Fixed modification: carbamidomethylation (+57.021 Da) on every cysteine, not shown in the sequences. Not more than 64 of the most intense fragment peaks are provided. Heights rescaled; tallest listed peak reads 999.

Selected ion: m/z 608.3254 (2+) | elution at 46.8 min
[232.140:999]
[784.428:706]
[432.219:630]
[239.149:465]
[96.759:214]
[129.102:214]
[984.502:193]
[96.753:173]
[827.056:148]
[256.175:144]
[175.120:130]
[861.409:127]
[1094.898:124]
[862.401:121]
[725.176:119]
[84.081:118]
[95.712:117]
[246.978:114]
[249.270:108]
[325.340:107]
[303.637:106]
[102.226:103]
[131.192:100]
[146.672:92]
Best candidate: VRVVNTDAEGR - 99%
Formula: C49H86N18O18
Precursor mass error: -0.4 ppm
Residues whose order the peaks leave open: V1-R2, V4-D7, A8-E9
Fragment annotation: 175.12 (y1) | 232.14 (y2) | 432.22 (y4) | 861.41 (y8) | 256.18 (b2) | 784.43 (b7) | 984.50 (b9) | 239.15 (b2-NH3)

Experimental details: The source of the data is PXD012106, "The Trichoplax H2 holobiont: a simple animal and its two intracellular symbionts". Organism of origin: Trichoplax sp. H2. Experimental condition: material: whole animals. The digest was prepared with trypsin. Instrument: Q Exactive; fragmentation: HCD.